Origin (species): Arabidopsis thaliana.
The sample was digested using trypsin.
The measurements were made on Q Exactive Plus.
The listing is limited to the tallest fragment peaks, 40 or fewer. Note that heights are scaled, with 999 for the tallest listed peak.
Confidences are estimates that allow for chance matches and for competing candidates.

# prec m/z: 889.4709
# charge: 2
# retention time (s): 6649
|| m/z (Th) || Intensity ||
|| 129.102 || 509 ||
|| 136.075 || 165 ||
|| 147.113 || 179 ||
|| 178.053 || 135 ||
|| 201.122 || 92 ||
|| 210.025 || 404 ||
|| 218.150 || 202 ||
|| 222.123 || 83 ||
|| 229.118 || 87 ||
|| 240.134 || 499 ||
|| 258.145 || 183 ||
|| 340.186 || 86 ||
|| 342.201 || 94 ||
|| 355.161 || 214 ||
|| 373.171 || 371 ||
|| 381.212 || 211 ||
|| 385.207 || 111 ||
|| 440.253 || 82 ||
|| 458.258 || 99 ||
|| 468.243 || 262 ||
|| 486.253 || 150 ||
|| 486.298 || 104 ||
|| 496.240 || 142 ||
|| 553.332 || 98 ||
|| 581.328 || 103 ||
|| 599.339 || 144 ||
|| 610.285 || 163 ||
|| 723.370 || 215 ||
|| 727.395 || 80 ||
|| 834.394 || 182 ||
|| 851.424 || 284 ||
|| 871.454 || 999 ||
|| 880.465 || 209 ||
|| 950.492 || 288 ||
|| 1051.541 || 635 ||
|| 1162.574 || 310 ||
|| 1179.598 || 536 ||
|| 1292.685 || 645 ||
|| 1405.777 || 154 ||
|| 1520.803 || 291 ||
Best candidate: EKDILQTVQLNDYAK [99%]
Chemical formula: C78H128N20O27
Theoretical neutral mass: 1776.9258 Da
Intensity explained: 79%
Bonds covered: 13 of 14
Fragment annotation:
1292.685  y_11
1051.541  y_9
1179.598  y_10
129.102  y_1-18
240.134  b_2-18
373.171  b_3
1162.574  y_10-17
1520.803  y_13
950.492  y_8
851.424  y_7
468.243  b_4-18
723.370  y_6
355.161  b_3-18
381.212  y_3
880.465  p-18^2
218.150  y_2
258.145  b_2
834.394  y_7-17
147.113  y_1
136.075  Imm-Y
610.285  y_5
1405.777  y_12
486.253  b_4
599.339  b_5
496.240  y_4
581.328  b_5-18
458.258  a_4
342.201  internal-DIL
201.122  y_2-17
229.118  internal-DI
727.395  b_6